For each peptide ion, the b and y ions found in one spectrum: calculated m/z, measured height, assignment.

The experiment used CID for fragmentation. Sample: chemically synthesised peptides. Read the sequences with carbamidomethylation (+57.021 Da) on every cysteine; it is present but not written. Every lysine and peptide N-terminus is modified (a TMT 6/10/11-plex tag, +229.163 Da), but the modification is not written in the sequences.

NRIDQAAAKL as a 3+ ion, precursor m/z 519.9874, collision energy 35
250.661,4% [b2^2+]
307.203,1% [b3^2+]
316.221,1% [y4^2+]
364.716,100% [b4^2+]
428.746,4% [b5^2+]
464.264,5% [b6^2+]
489.360,5% [y2]
499.783,4% [b7^2+]
500.314,4% [b2]
535.301,3% [b8^2+]
560.397,7% [y3]
631.434,7% [y4]
702.471,17% [y5]
728.425,2% [b4]
830.530,23% [y6]

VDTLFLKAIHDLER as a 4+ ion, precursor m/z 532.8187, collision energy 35
175.119,4% [y1]
261.477,1% [y6^3+]
304.162,1% [y2]
335.169,32% [y5^2+]
391.711,1% [y6^2+]
404.242,7% [y8^3+]
417.246,22% [y3]
427.230,9% [y7^2+]
441.936,6% [y9^3+]
444.266,8% [b2]
490.959,14% [y10^3+]
545.313,19% [b3]
562.336,8% [y12^3+]
571.343,16% [b11^3+]
605.859,33% [y8^2+]
609.038,8% [b12^3+]
638.407,40% [b7^2+]
652.052,32% [b13^3+]
658.397,62% [b4]
662.401,26% [y9^2+]
669.331,100% [y5]
673.926,65% [b8^2+]
730.468,60% [b9^2+]
735.935,21% [y10^2+]
782.416,8% [y6]
792.477,1% [y11^2+]
805.466,16% [b5]
853.453,8% [y7]
918.550,1% [b6]

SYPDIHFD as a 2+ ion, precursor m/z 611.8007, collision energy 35
281.113,3% [y2]
418.172,12% [y3]
471.748,100% [b6^2+]
480.266,4% [b2]
531.256,52% [y4]
545.282,42% [b7^2+]
692.345,93% [b4]
743.336,2% [y6]
805.429,55% [b5]
942.488,6% [b6]

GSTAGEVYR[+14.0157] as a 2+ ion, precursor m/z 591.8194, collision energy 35
189.135,19% [y1]
287.192,8% [b1]
290.658,1% [y4^2+]
352.198,5% [y2]
374.224,8% [b2]
405.211,1% [y7^2+]
448.727,2% [y8^2+]
451.266,56% [y3]
475.271,12% [b3]
546.308,21% [b4]
580.309,6% [y4]
603.330,10% [b5]
637.330,11% [y5]
708.367,11% [y6]
732.373,100% [b6]
809.415,11% [y7]
831.441,78% [b7]
896.447,11% [y8]
994.504,52% [b8]

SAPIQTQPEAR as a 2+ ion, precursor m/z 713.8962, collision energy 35
246.156,44% [y2]
317.202,44% [b1]
388.239,56% [b2]
472.251,22% [y4]
598.376,44% [b4]
600.310,11% [y5]
701.358,33% [y6]
726.435,33% [b5]
827.482,22% [b6]
829.416,22% [y7]
955.541,67% [b7]
1039.553,100% [y9]
1110.590,22% [y10]
1181.636,22% [b9]
1252.673,22% [b10]

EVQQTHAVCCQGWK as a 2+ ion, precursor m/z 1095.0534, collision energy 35
359.213,19% [b1]
376.276,22% [y1]
458.281,20% [b2]
512.275,3% [b7^2+]
562.355,14% [y2]
586.340,37% [b3]
619.377,28% [y3]
641.824,2% [b9^2+]
687.834,1% [y9^2+]
714.398,47% [b4]
738.358,1% [y10^2+]
747.435,10% [y4]
785.869,2% [b11^2+]
802.387,2% [y11^2+]
814.380,10% [b12^2+]
815.446,42% [b5]
866.416,2% [y12^2+]
907.466,38% [y5]
915.951,31% [y13^2+]
952.505,60% [b6]
1023.542,74% [b7]
1067.496,100% [y6]
1122.610,56% [b8]
1166.565,72% [y7]
1237.602,88% [y8]
1282.641,8% [b9]
1374.661,64% [y9]
1442.672,3% [b10]
1475.708,37% [y10]
1570.730,12% [b11]
1603.767,12% [y11]
1627.752,6% [b12]
1731.826,7% [y12]
1813.831,14% [b13]
1830.894,7% [y13]

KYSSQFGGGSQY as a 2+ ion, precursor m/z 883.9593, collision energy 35
310.140,1% [y2]
568.236,4% [y6]
587.428,10% [b1]
600.345,8% [b6^2+]
628.856,16% [b7^2+]
657.366,21% [b8^2+]
685.877,22% [b9^2+]
715.305,16% [y7]
729.393,39% [b10^2+]
750.491,6% [b2]
793.422,100% [b11^2+]
837.523,4% [b3]
843.363,2% [y8]
924.555,4% [b4]
1052.614,18% [b5]
1180.491,2% [y11]
1199.682,19% [b6]
1256.704,8% [b7]
1313.725,3% [b8]
1370.747,5% [b9]
1457.779,6% [b10]

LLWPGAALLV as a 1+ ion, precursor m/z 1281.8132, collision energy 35
456.338,35% [b2]
640.403,35% [y7]
642.418,96% [b3]
739.470,4% [b4]
796.492,12% [b5]
826.482,23% [y8]
867.529,23% [b6]
938.566,35% [b7]
939.566,100% [y9]
1051.650,31% [b8]
1164.734,23% [b9]

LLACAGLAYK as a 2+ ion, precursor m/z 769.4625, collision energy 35
343.254,58% [b1]
376.276,43% [y1]
456.338,75% [b2]
527.375,58% [b3]
539.339,75% [y2]
610.376,80% [y3]
687.406,53% [b4]
723.460,33% [y4]
758.443,38% [b5]
780.482,67% [y5]
815.465,42% [b6]
851.519,60% [y6]
928.549,62% [b7]
999.586,62% [b8]
1011.549,86% [y7]
1082.587,100% [y8]
1162.649,29% [b9]
1195.671,77% [y9]

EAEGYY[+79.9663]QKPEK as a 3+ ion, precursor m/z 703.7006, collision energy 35
359.213,24% [b1]
376.276,39% [y1]
430.250,15% [b2]
480.318,21% [y4^2+]
505.318,6% [y2]
544.347,11% [y5^2+]
559.292,56% [b3]
602.371,98% [y3]
616.314,13% [b4]
665.862,28% [y6^2+]
747.394,12% [y7^2+]
754.365,100% [b8^2+]
775.905,88% [y8^2+]
779.377,15% [b5]
802.892,6% [b9^2+]
840.426,5% [y9^2+]
867.413,33% [b10^2+]
875.945,49% [y10^2+]
959.629,12% [y4]
1022.407,5% [b6]
1087.688,4% [y5]
1150.466,7% [b7]
1507.723,2% [b8]

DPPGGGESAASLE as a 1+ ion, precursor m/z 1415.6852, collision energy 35
653.346,3% [b5]
706.325,1% [y7]
839.410,5% [b7]
877.390,2% [y10]
926.442,3% [b8]
974.443,5% [y11]
997.479,7% [b9]
1068.516,10% [b10]
1071.495,100% [y12]
1155.548,8% [b11]
1268.632,9% [b12]

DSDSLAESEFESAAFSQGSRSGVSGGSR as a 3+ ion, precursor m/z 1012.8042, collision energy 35
345.197,4% [b1]
431.728,1% [y9^2+]
432.229,2% [b2]
463.226,3% [y5]
475.244,2% [y10^2+]
503.755,2% [y11^2+]
547.256,24% [b3]
562.294,1% [y6]
567.784,1% [y12^2+]
611.300,1% [y13^2+]
619.316,2% [y7]
634.288,7% [b4]
684.834,3% [y14^2+]
706.348,7% [y8]
720.353,2% [y15^2+]
747.372,11% [b5]
755.871,4% [y16^2+]
818.409,14% [b6]
863.909,2% [y18^2+]
937.443,20% [y19^2+]
947.452,22% [b7]
949.481,3% [y10]
1006.502,2% [y11]
1034.484,4% [b8]
1045.480,29% [y21^2+]
1110.002,7% [y22^2+]
1134.561,1% [y12]
1145.520,20% [y23^2+]
1163.526,14% [b9]
1166.032,3% [b20^2+]
1202.062,5% [y24^2+]
1209.548,3% [b21^2+]
1221.593,2% [y13]
1238.059,3% [b22^2+]
1245.578,100% [y25^2+]
1287.593,4% [b23^2+]
1303.092,7% [y26^2+]
1310.595,5% [b10]
1331.109,2% [b24^2+]
1346.608,34% [y27^2+]
1359.620,2% [b25^2+]
1368.661,3% [y14]
1388.131,3% [b26^2+]
1431.647,18% [b27^2+]
1439.638,26% [b11]
1526.670,2% [b12]
1597.707,3% [b13]
1668.744,2% [b14]
1815.812,1% [b15]